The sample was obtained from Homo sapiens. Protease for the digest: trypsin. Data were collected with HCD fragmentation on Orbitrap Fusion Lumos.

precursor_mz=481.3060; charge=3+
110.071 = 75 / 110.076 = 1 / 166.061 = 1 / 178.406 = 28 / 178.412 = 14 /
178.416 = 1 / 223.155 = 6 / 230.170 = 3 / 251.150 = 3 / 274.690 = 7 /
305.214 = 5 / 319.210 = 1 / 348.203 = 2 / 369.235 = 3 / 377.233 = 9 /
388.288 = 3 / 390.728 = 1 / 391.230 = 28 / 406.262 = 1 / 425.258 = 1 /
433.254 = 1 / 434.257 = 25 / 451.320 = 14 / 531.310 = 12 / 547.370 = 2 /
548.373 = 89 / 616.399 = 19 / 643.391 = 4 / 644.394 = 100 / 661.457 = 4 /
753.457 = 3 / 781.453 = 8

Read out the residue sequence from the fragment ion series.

For precursor m/z 481.3060 and charge 3+: neutral mass 1440.896 Da.

For the y series, read from the C-terminus and start from water plus a proton (19.018):
y1 451.320: +432.302 = K(+304.21)
y2 548.373: +97.053 = P
y3 661.457: +113.084 = L/I
The whole peptide (MH+) lies 780.45 above the last y ion, matching residues not identified by this step

b series from the N-terminal end, starting value H+ (1.007):
b1 434.257: +433.250 = E with the terminal +304.21
b2 531.310: +97.053 = P
b3 644.394: +113.084 = L/I
b4 781.453: +137.059 = H
Delta (MH+ - H2O - last b): 642.44 = residues not identified by this step

Assigned peptide (+304.21)-EPIHIPK(+304.21), theoretical mass 1440.895 Da. Caveat: nothing in these steps tells L from I.

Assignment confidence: 0.99
Ions assigned: 451.320 y1, 548.373 y2, 274.690 y2 2+, 661.457 y3, 434.257 b1, 531.310 b2, 644.394 b3, 781.453 b4, 391.230 b4 2+, 406.262 a1, 616.399 a3, 753.457 a4, 223.155 int. IH-CO, 251.150 int. IH, 348.203 int. PIH, 110.071 immonium H, 305.214 whole tag